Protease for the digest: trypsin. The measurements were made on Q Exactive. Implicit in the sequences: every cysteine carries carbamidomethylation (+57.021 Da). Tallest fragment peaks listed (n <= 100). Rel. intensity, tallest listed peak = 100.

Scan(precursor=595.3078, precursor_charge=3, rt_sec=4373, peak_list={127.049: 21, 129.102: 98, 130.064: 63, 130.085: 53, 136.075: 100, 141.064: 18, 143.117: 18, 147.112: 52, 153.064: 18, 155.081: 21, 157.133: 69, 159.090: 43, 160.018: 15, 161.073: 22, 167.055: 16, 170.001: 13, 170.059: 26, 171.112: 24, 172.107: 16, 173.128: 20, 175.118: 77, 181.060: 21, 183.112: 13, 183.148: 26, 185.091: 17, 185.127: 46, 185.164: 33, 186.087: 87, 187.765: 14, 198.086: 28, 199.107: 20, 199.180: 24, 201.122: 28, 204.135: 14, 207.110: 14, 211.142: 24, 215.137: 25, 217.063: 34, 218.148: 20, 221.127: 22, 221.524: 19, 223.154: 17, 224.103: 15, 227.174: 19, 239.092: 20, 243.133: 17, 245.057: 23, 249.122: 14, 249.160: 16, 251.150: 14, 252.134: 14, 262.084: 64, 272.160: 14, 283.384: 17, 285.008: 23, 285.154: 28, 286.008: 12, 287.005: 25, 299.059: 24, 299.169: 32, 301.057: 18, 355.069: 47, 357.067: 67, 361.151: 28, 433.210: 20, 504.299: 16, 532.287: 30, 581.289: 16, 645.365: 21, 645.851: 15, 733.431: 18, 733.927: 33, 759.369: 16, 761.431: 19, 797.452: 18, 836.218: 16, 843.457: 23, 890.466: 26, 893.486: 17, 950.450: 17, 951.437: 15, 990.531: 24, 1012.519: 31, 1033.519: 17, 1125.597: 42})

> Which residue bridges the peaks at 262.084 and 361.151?
Delta = 99.067; match: valine (V) (residue mass 99.068).

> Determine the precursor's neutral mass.
The calculation (m/z − 1.00728) × 3 returns 1782.902 Da.

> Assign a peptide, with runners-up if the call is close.
M(+15.99)NVGQILETHLGWAAK
Reliability: 0.99

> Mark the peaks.
129.102 is y1-H2O; 130.085 is y1-NH3; 147.112 is y1; 159.090 is immonium W; 198.086 is b2-CH4SO; 201.122 is y2-NH3; 218.148 is y2; 245.057 is b2-NH3; 262.084 is b2; 272.160 is y3-NH3; 361.151 is b3; 532.287 is y5; 645.365 is y6; 1012.519 is y9; 1125.597 is y10

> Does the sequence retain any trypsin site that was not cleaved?
No missed cleavages.